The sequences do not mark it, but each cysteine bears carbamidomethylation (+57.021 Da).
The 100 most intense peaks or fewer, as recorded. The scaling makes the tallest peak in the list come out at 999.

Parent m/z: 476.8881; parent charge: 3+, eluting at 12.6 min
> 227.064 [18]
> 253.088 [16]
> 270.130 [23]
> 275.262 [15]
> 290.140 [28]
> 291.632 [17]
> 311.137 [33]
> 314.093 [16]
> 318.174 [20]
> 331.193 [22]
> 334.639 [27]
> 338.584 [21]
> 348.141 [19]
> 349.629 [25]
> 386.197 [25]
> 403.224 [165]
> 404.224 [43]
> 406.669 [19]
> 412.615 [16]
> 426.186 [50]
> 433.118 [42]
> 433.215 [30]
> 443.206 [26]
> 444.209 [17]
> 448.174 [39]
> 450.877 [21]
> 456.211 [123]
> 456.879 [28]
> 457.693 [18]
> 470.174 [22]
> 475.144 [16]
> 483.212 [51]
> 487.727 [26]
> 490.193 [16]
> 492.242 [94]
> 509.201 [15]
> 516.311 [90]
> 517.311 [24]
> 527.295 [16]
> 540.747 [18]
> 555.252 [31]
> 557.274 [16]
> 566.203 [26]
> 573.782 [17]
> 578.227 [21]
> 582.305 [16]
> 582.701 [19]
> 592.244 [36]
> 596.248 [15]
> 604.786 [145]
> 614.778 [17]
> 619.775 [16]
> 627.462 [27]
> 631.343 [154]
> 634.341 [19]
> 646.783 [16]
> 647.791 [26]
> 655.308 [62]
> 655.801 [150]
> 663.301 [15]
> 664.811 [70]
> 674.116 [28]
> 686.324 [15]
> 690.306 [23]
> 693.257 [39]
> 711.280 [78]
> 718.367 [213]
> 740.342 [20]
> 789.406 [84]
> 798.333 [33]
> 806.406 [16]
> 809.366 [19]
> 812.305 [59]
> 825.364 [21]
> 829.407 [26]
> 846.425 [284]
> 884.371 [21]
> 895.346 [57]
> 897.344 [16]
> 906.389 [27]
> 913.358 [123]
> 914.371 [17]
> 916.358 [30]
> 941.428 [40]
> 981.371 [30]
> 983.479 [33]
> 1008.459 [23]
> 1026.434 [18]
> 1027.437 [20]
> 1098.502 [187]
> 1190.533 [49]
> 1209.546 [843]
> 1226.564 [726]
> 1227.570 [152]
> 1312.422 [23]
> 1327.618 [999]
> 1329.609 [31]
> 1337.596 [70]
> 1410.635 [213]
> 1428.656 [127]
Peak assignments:
* 290.14 = y2
* 386.20 = y3-NH3
* 403.22 = y3
* 404.22 = y3 M+1
* 443.21 = y12+++
* 448.17 = b9-H2O++
* 492.24 = y9++
* 516.31 = y4
* 517.31 = y4 M+1
* 540.75 = y10-H2O++
* 604.79 = y11-H2O++
* 631.34 = y5
* 655.31 = y12-H2O++
* 655.80 = y12-NH3++
* 718.37 = y6
* 789.41 = y7
* 798.33 = b8
* 829.41 = y8-NH3
* 846.43 = y8
* 895.35 = b9-H2O
* 913.36 = b9
* 983.48 = y9
* 1026.43 = b10
* 1027.44 = b10 M+1
* 1098.50 = y10
* 1209.55 = y11-NH3
* 1226.56 = y11
* 1227.57 = y11 M+1
* 1327.62 = y12
* 1428.66 = precursor
Candidate: TTQDHGASDLIDR
Confidence in the match: near certain
Other possibilities: none
Modified residues: none; Mass error: -15.1 ppm; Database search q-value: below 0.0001; Taxon: Periconia digitata; Stretches of unproven order: D12-R13

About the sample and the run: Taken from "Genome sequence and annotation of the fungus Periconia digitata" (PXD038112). Sample origin: Periconia digitata. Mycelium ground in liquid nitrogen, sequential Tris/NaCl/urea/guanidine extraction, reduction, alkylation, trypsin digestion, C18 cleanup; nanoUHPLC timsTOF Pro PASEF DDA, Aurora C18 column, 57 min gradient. The proteins had been digested by trypsin. The data come from timsTOF Pro.